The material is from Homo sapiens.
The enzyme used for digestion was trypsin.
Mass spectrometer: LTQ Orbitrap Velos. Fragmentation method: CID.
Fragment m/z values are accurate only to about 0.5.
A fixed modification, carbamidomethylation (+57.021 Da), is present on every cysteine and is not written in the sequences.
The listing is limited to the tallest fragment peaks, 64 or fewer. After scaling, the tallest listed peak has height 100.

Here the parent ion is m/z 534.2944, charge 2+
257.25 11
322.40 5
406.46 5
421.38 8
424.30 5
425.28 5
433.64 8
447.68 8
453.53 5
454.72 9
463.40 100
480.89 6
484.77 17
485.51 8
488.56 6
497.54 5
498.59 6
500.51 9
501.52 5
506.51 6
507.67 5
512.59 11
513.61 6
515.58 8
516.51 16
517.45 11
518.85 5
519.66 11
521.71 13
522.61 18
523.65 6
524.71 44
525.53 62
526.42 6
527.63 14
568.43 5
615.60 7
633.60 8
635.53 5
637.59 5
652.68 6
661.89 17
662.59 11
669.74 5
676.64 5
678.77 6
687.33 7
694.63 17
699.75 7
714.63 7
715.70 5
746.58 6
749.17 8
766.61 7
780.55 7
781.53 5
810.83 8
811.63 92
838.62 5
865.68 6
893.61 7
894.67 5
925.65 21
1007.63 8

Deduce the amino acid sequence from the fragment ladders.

Precursor m/z = 534.2944, charge = 2+, neutral mass = 1066.574 Da.

y ions in order from the C-terminus, measured from water plus a proton (19.018):
y? 500.51: +481.49 = a gap, not read here
y? 615.60: +115.09 = D
y? 714.63: +99.03 = V
y? 811.63: +97.00 = P
y? 925.65: +114.02 = N
Subtracting the last y ion from MH+: 141.93 = maybe A + A

b series | from N-terminus | start H+ (1.007):
b? 257.25: +256.24 = maybe K/Q + K/Q
b? 453.53: +196.28 = a gap that fits P + V (order open)
b? 568.43: +114.90 = D
Last b ion to MH+ minus water: 481.14 = a gap, not read here

Putting the steps together: [141.93]NPVD[481.49]. This is not a full sequence.

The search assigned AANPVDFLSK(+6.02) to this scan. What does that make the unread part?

141.93 = AA (calculated 142.074)
481.49 = FLSK(+6.02) (calculated 481.300)
The whole peptide comes to 1066.575 Da, against 1066.574 measured.

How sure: 0.99
Assignments:
y4	500.51
y5	615.60
y6	714.63
y7	811.63
y8	925.65
y8++	463.40
b3	257.25
b5	453.53
b6	568.43
p-H2O++	525.53